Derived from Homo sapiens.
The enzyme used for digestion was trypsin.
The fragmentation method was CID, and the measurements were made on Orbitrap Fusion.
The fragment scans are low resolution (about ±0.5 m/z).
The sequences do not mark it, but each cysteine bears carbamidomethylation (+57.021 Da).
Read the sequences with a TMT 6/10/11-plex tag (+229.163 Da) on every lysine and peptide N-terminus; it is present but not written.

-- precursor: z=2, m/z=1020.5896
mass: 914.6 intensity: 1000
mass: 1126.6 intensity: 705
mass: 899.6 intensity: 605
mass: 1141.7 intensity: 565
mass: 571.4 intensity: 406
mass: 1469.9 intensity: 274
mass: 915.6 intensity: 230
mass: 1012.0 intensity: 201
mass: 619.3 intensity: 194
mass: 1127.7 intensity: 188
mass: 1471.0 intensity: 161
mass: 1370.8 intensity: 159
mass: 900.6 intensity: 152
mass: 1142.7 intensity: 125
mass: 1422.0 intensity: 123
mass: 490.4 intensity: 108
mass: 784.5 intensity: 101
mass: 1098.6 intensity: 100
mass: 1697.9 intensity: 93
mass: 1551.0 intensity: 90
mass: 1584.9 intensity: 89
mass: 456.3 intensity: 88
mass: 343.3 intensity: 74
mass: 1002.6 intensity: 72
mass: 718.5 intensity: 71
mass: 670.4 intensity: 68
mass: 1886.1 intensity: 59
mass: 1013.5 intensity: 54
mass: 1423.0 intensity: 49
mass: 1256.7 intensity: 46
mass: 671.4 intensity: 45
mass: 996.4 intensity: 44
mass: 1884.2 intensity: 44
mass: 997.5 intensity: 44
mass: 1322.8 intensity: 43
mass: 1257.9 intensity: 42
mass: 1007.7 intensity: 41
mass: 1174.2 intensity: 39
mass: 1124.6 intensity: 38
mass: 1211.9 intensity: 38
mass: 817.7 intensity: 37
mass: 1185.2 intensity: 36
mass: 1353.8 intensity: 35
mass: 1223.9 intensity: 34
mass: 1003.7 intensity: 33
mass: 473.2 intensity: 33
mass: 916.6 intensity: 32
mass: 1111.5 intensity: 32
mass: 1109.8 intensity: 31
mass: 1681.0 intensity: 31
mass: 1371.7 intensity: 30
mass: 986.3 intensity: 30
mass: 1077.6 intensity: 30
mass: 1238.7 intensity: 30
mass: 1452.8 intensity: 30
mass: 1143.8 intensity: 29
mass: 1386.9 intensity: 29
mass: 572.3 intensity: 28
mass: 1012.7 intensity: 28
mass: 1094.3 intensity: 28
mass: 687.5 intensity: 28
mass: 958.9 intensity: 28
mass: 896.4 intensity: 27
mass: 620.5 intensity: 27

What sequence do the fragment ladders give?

For the precursor at m/z 1020.5896 in charge state 2+, the neutral mass is 2039.165 Da.

y ions, from the C-terminus, starting at water plus a proton (19.018):
y2 490.4: +471.4 = a gap that may be K(+229.16) + N (this step gives no order)
y3 619.3: +128.9 = E
y4 718.5: +99.2 = V
y5 817.7: +99.2 = V
y6 914.6: +96.9 = P
y8 1141.7: +227.1 = a gap that may be A + R, or L/I + N, or Q + V (this step gives no order)
y9 1256.7: +115.0 = D
y10 1370.8: +114.1 = N
y11 1469.9: +99.1 = V
y12 1584.9: +115.0 = D
y13 1697.9: +113.0 = L/I
End of the y ladder to MH+: 342.3 = L/I with the terminal +229.16

b-ion series, N-terminus onward, starting at 1.007 (a proton):
b1 343.3: +342.3 = L/I with the terminal +229.16
b2 456.3: +113.0 = L/I
b3 571.4: +115.1 = D
b4 670.4: +99.0 = V
b5 784.5: +114.1 = N
b6 899.6: +115.1 = D
b7 1013.5: +113.9 = N
b8 1126.6: +113.1 = L/I
b10 1322.8: +196.2 = a gap that may be P + V (this step gives no order)
b11 1422.0: +99.2 = V
b12 1551.0: +129.0 = E
Last b ion to MH+ minus water: 471.2 = a gap that may be K(+229.16) + N (this step gives no order)

Together the steps give LLDVNDNLPVVE<471.4>, with each open stretch written as its mass. Mass does not tell L from I, so L stands for either.

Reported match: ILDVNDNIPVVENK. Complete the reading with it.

471.4 = NK[+229.1629] (calculated 471.301)
Its calculated mass is 2039.167 Da, and the precursor gives 2039.165.

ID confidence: high, 99%
What each peak is: {"914.6": "y6", "1126.6": "b8", "899.6": "b6", "1141.7": "y8", "571.4": "b3", "1469.9": "y11", "915.6": "y6 13C", "619.3": "y3", "1127.7": "b8 13C", "1471.0": "y11 13C", "1370.8": "y10", "900.6": "b6 13C", "1142.7": "y8 13C", "1422.0": "b11", "490.4": "y2", "784.5": "b5", "1098.6": "a8", "1697.9": "y13", "1551.0": "b12", "1584.9": "y12", "456.3": "b2", "343.3": "b1", "718.5": "y4", "670.4": "b4", "1013.5": "b7", "1423.0": "b11 13C", "1256.7": "y9", "1322.8": "b10", "1257.9": "y9 13C", "1124.6": "y8-NH3", "817.7": "y5", "1353.8": "y10-NH3", "1109.8": "b8-NH3", "1681.0": "y13-NH3", "1371.7": "y10 13C", "1238.7": "y9-H2O", "1452.8": "y11-NH3", "572.3": "b3 13C", "620.5": "y3 13C"}